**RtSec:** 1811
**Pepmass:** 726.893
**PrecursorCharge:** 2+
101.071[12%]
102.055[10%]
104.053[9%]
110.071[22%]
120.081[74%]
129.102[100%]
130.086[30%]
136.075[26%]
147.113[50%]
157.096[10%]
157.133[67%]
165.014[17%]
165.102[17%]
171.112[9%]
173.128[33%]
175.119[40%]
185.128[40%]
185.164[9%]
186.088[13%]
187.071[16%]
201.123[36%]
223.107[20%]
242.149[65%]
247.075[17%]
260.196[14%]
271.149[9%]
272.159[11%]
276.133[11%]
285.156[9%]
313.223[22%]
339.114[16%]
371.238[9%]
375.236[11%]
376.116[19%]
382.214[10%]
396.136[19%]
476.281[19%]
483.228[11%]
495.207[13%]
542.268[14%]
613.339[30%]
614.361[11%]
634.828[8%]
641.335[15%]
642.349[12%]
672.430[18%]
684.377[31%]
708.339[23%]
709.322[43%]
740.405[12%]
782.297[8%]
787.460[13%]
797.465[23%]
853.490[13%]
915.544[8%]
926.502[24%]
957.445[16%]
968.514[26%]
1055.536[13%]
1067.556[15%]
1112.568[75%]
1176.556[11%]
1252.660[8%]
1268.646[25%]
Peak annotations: [(102.06, "E immonium"), (110.07, "H immonium"), (157.13, "a2"), (175.12, "y1"), (185.13, "b2"), (242.15, "b3"), (375.24, "y3"), (476.28, "y4"), (613.34, "y5"), (634.83, "y12++"), (684.38, "y6"), (797.47, "y7"), (926.50, "y8"), (1055.54, "y9"), (1112.57, "y10"), (1268.65, "y12")]
Putative peptide: AIGVGEELAHTSLR - 0.99
Elemental formula: C62H105N19O21
Theoretical neutral mass: 1451.7732 Da
Share of listed intensity explained: 35%
Cleavages seen: 11 of 13

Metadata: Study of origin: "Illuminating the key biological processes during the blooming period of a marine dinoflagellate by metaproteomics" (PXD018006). Sample: Prorocentrum donghaiense. Conditions of this sample: material: cells (field phytoplankton); setting: coastal sea, dinoflagellate bloom area; extract: tryptic peptides, high-pH reversed-phase fraction. Peptides were generated by digestion with trypsin. Tandem mass spectra were obtained on Q Exactive HF by means of HCD fragmentation.